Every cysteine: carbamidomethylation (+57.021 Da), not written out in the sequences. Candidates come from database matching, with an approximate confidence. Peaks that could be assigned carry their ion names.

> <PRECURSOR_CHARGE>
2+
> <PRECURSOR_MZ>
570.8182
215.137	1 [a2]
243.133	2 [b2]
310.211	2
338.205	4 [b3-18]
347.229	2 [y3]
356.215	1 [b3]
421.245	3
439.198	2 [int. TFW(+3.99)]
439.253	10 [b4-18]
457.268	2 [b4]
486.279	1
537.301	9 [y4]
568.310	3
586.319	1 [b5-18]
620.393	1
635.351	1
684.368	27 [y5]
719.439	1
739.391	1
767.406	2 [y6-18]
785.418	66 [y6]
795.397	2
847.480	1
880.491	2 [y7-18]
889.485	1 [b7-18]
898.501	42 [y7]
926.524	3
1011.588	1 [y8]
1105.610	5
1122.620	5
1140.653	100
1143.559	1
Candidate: EIITFW(+3.99)LSK (90%)
Modifications: oxidation to kynurenine on W6
Chemical formula: C55H85N11O15
Precursor mass error: -0.7 ppm
Bond coverage: 6 of 8
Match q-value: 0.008
Protein match: Amino acid transporter heavy chain SLC3A1 (Slc3a1, Q91WV7)

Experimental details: Biological source: Mus musculus. The sample: material: kidney. Protein cleavage by trypsin. Measurements were performed with timsTOF Pro as the instrument. Where isotope peaks gave a fragment's charge, it was converted to its singly charged m/z.